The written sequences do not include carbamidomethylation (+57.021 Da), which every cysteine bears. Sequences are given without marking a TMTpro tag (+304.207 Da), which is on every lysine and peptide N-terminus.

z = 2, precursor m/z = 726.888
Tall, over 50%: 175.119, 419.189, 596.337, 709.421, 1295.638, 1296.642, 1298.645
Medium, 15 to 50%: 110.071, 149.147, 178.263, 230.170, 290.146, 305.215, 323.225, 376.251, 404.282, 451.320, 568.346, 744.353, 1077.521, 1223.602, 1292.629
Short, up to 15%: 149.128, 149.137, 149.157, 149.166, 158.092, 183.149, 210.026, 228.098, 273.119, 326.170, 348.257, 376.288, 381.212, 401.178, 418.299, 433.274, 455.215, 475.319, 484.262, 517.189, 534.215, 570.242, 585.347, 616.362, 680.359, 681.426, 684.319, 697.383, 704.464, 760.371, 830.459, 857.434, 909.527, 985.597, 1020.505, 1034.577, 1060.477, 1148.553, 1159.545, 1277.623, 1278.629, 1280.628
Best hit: AGYIPIDEDR
Probability correct: 99%
PTMs: only the fixed ones; Elemental formula: C58[13C]7H102N14[15N]2O21; Protein's organism: Mus musculus; Measured neutral mass: 1451.761 Da
What each peak is:
* 158.09 = y1-NH3
* 175.12 = y1
* 273.12 = y2-NH3
* 290.15 = y2
* 305.22 = whole tag
* 326.17 = int PID
* 348.26 = a1
* 376.25 = b1
* 401.18 = y3-H2O
* 419.19 = y3
* 433.27 = b2
* 455.22 = int PIDE
* 517.19 = y4-NH3
* 534.22 = y4
* 568.35 = a3
* 570.24 = int PIDED
* 596.34 = b3
* 681.43 = a4
* 709.42 = b4
* 744.35 = y6
* 857.43 = y7
* 1020.51 = y8
* 1034.58 = b7
* 1077.52 = y9

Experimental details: The material is from Mus musculus. Recorded for this sample: material: heart. Digestion of the proteins employed trypsin. Setup: Orbitrap Fusion Lumos, HCD.